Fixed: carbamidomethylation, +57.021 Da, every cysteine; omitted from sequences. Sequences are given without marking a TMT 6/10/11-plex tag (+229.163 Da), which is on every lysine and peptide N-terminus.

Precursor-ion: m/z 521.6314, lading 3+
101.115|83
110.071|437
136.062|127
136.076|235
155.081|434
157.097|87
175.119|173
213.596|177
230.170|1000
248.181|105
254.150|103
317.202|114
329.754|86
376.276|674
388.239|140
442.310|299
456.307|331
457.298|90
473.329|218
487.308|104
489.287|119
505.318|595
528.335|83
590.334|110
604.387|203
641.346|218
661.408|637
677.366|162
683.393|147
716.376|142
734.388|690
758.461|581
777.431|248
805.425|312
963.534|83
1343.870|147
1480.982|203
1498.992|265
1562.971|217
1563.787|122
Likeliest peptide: SATTSGAPGVEK, high
Chemical formula: C61[13C]8H117N15[15N]2O23; Calculated mass: 1561.8717 Da; Intensity explained: 63%
What each peak is: 155.081 = int PG | 157.097 = int GV | 230.170 = whole tag | 254.150 = int PGV | 317.202 = b1 | 376.276 = y1 | 388.239 = b2 | 487.308 = y2-H2O | 489.287 = b3 | 505.318 = y2 | 590.334 = b4 | 604.387 = y3 | 661.408 = y4 | 677.366 = b5 | 716.376 = b6-H2O | 734.388 = b6 | 758.461 = y5 | 777.431 = a7 | 805.425 = b7

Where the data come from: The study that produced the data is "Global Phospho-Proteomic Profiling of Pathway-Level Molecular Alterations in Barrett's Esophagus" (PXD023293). Source organism: Homo sapiens. Biopsies lysed in 8 M urea, homogenized, reduced/alkylated, trypsin digested, TMT-11plex labelled and pooled; offline reverse-phase fractionation (discovery cohort); TiO2 phosphopeptide enrichment; Easy nLC 1200 nanoflow LC on Q Exactive HF-X, HCD; MaxQuant search. Conditions of this sample: material: esophageal biopsy; multiplexed: Barrett's esophagus, paired adjacent normal and non-Barrett's control biopsies. Digestion protease: trypsin. The instrument in this experiment was Q Exactive HF-X. Peaks come from MaxQuant's processed lists, in which most multiply charged fragments are given as 1+.